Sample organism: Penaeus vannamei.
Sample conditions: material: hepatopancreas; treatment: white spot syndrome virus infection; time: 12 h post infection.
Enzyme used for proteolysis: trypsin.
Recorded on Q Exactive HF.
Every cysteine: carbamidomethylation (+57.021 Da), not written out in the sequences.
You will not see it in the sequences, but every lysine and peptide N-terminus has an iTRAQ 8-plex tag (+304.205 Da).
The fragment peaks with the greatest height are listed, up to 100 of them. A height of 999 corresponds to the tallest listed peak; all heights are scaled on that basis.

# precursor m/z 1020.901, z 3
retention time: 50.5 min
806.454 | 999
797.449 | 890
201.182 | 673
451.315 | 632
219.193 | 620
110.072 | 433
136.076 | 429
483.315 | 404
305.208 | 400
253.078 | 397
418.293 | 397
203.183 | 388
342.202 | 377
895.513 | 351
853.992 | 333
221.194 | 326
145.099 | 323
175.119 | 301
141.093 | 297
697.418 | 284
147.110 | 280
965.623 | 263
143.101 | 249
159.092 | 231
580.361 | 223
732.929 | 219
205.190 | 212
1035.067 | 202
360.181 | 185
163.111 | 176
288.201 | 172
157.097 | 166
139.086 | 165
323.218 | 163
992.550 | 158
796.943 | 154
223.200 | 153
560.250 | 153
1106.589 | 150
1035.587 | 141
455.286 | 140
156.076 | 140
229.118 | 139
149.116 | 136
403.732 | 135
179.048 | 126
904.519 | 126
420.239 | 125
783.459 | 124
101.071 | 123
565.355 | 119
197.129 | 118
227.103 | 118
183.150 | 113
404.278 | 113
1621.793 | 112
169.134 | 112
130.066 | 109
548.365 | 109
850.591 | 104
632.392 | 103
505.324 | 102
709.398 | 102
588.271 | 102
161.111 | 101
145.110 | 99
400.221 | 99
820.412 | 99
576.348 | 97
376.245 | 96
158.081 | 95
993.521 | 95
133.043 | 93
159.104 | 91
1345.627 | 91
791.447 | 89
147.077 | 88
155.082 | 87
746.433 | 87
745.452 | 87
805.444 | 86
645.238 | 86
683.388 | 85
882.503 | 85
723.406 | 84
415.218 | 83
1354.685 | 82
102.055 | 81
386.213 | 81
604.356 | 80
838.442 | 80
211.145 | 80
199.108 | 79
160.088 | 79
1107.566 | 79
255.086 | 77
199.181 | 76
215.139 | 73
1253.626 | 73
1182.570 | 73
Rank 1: LKN(deam)GELEAEITFNWPEEK (confident)
PTMs: deamidation on N3
Chemical formula: C118[13C]21H218N31[15N]3O42
Share of listed intensity explained: 35%
Backbone bonds with an ion: 15 of 17
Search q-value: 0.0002
Protein match: Beta-1,3-glucan-binding protein (C7M84_006714, A0A3R7PKG4)
Protein's organism: Penaeus vannamei
Neutral mass: 3059.681 Da
Order not fixed by the main ion series: G4-E5, L6-E7
Ions assigned:
- 102.055: immonium E
- 159.092: immonium W
- 403.732: y4++
- 415.218: int AEIT
- 418.293: b1
- 451.315: y1
- 483.315: b3++
- 576.348: b5++
- 580.361: y2
- 697.418: b7++
- 709.398: y3
- 732.929: b8++
- 797.449: b9++
- 806.454: y4
- 850.591: b2
- 853.992: b10++
- 895.513: b11-H2O++
- 904.519: b11++
- 965.623: b3
- 992.550: y5
- 1035.067: b13++
- 1106.589: y6
- 1253.626: y7
- 1354.685: y8